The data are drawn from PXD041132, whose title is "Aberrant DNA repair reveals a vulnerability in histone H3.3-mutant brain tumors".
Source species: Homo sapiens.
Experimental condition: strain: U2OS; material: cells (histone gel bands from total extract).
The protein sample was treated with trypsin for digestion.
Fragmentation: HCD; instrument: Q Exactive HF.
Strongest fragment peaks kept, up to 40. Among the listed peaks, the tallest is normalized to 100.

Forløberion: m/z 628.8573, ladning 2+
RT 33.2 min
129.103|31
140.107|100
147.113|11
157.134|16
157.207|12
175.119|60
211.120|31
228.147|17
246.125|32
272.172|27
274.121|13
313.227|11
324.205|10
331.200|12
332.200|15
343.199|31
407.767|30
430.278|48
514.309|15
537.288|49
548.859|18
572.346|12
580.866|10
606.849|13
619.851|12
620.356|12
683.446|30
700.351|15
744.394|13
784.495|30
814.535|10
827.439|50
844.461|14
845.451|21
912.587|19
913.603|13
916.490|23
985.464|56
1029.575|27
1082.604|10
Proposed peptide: ARLATAQDK[Propionyl]AR
Confidence: 0.90
Elemental formula: C52H93N19O17 | Matched intensity: 34%
Annotated peaks: 175.119: y1, 430.278: y3, 744.394: y6, 845.451: y7, 916.490: y8, 1029.575: y9, 228.147: b2, 827.439: b8, 1082.604: b10, 211.120: b2-17, 324.205: b3-17, 619.851: precursor-18^2, 620.356: precursor-18^2 isotope